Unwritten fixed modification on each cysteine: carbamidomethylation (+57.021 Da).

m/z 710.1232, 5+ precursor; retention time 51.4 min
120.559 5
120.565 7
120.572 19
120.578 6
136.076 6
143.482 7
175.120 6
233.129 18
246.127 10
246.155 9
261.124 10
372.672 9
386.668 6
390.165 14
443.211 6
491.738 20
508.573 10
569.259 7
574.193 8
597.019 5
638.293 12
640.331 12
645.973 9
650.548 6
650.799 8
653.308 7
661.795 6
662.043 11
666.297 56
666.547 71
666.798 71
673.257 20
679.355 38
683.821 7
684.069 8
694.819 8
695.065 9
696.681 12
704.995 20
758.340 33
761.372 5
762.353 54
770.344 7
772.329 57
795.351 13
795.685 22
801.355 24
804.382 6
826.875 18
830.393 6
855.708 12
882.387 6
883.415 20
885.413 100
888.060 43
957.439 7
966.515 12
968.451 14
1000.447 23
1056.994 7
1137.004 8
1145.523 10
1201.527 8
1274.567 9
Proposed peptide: M[Dioxidation]TDGHVVLPYECISM[Oxidation]IEPHREAYEEHEAR (leaning)
Labelled peaks: [(136.076, "immonium Y"), (175.120, "y1"), (233.129, "internal PY-CO"), (246.155, "y2"), (261.124, "internal PY"), (386.668, "b7^2"), (390.165, "internal PYE"), (443.211, "b8^2"), (491.738, "b9^2"), (508.573, "y12^3"), (574.193, "b5"), (638.293, "y15^3"), (673.257, "b6"), (704.995, "y17^3"), (758.340, "y18^3"), (762.353, "y12^2"), (770.344, "y6"), (772.329, "b7"), (801.355, "y19^3"), (826.875, "y13^2"), (855.708, "y20^3"), (882.387, "b15-H2O^2"), (883.415, "y14^2"), (885.413, "b8"), (888.060, "y21^3"), (968.451, "y16-CH4SO^2"), (1000.447, "y16^2"), (1056.994, "y17^2"), (1137.004, "y18^2"), (1145.523, "b10"), (1201.527, "y19^2"), (1274.567, "b11")]

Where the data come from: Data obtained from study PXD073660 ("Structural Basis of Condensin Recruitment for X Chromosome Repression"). The sample under study is from Caenorhabditis elegans. Experimental condition: treatment: BS3 cross-linking; dose: 0.5 mM BS3; extract: in-gel trypsin digest of cross-linked bands. Enzyme used for proteolysis: trypsin. The mass spectrometer was Orbitrap Ascend.